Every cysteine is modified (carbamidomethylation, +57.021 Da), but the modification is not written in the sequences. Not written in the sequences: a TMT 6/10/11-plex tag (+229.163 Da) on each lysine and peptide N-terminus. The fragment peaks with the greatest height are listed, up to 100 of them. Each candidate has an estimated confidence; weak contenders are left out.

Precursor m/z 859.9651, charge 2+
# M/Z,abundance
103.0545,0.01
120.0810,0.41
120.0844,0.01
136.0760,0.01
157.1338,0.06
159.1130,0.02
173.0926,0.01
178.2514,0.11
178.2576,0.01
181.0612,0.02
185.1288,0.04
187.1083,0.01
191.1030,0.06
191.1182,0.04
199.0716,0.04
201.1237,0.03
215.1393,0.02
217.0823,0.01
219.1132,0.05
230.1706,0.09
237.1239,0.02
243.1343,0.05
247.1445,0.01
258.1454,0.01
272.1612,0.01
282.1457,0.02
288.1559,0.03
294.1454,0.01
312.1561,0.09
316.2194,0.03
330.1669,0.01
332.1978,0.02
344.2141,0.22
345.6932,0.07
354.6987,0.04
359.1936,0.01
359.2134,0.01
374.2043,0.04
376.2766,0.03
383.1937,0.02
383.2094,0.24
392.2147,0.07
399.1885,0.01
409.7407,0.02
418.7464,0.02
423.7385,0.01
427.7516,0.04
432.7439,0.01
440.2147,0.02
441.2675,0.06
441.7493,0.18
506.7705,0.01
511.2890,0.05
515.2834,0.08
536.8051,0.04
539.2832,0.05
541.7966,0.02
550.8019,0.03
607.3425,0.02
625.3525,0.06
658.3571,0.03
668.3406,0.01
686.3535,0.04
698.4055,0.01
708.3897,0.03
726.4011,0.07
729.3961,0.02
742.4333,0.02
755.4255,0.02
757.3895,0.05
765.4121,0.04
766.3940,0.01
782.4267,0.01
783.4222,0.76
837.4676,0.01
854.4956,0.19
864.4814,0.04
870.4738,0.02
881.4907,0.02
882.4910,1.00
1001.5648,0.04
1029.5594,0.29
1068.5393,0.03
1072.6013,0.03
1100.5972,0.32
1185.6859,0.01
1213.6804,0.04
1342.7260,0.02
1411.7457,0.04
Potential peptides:
1. NPPSTGVFALESVTA - almost certain, 99%
Modified residues: only the fixed ones
Formula: C74[13C]4H124N17[15N]O25
Monoisotopic mass: 1717.9090 Da
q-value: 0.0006
Source protein: Putative cell wall binding repeat 2-containing protein (Dhaf_4483, B8FWI6)
Protein's organism: Desulfitobacterium hafniense
Precursor neutral mass: 1717.916 Da
Cleavage: one end was not made by the enzyme
Order not fixed by the main ion series: P3-S4, S12-V13, T14-A15
Assignments: {"y2": 191.1030, "b1": 344.2141, "b2": 441.2675, "b4": 625.3525, "b5": 726.4011, "b6": 783.4222, "b7": 882.4910, "b8": 1029.5594, "b9": 1100.5972, "b10": 1213.6804, "b11": 1342.7260, "y2-H2O": 173.0926, "y3-H2O": 272.1612, "y4-H2O": 359.1936, "b4-H2O": 607.3425, "b5-H2O": 708.3897, "b6-H2O": 765.4121, "b6-NH3": 766.3940, "b7-H2O": 864.4814, "b12-H2O": 1411.7457, "a1": 316.2194, "a5": 698.4055, "a6": 755.4255, "a7": 854.4956, "a8": 1001.5648, "a9": 1072.6013, "a10": 1185.6859, "int(AL-CO)": 157.1338, "int(SV-CO)": 159.1130, "int(AL)": 185.1288, "int(SV)": 187.1083, "int(FA-CO)": 191.1182, "int(ES-H2O)": 199.0716, "int(VT)": 201.1237, "int(LE-CO)": 215.1393, "int(ES)": 217.0823, "int(FA)": 219.1132, "int(LE)": 243.1343, "int(VF)": 247.1445, "int(TGV)": 258.1454, "int(PPS)": 282.1457, "int(SVT)": 288.1559, "int(LES-H2O)": 312.1561, "int(LES)": 330.1669, "int(FAL)": 332.1978, "int(PPST)": 383.1937, "int(PPSTG)": 440.2147, "int(PPSTGV)": 539.2832, "F immonium": 120.0810, "intact tag": 230.1706}

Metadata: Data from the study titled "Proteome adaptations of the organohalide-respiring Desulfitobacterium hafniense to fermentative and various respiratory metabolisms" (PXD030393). The sample analysed here came from Desulfitobacterium hafniense DCB-2. Conditions of this sample: strain: DCB-2; material: cells; extract: OFF-Gel peptide fraction; fraction: 01. The enzyme used for digestion was trypsin. MS/MS on Orbitrap Fusion Lumos, fragmentation by HCD.